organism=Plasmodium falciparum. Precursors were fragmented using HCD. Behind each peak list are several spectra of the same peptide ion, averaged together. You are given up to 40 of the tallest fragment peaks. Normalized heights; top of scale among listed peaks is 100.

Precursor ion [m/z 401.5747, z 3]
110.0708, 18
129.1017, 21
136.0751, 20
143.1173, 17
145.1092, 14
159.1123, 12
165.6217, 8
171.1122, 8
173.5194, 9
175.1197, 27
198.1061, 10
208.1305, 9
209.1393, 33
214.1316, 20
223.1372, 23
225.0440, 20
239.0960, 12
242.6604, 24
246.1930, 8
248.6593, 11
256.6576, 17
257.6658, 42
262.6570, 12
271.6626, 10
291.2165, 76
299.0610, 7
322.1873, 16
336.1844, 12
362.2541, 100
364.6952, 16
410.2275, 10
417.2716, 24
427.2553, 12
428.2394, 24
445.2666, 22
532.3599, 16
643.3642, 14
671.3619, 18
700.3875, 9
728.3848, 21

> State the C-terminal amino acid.
It is lysine (K).

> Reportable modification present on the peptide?
Yes. The peptide carries the following: an iTRAQ 4-plex tag on the N-terminus and an iTRAQ 4-plex tag on K9.

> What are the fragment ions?
291.2165,y1
362.2541,y2
532.3599,y4
445.2666,b3
223.1372,b3(2+)
271.6626,b4(2+)
671.3619,b5
336.1844,b5(2+)
728.3848,b6
364.6952,b6(2+)
427.2553,b3-18
428.2394,b3-17
214.1316,b3-18(2+)
262.6570,b4-18(2+)
417.2716,a3
643.3642,a5
700.3875,a6
143.1173,int(GL-28)
171.1122,int(GL)
145.1092,whole tag

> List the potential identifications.
(itraq4)-RGSPEGLAK(itraq4) (confident, 99%)

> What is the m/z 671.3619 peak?
The ion observed at m/z 671.3619 is b5. It represents the first 5 residues (RGSPE), charge 1+.

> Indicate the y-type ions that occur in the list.
y1, y2 and y4.

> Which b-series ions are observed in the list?
b3, b4, b5 and b6.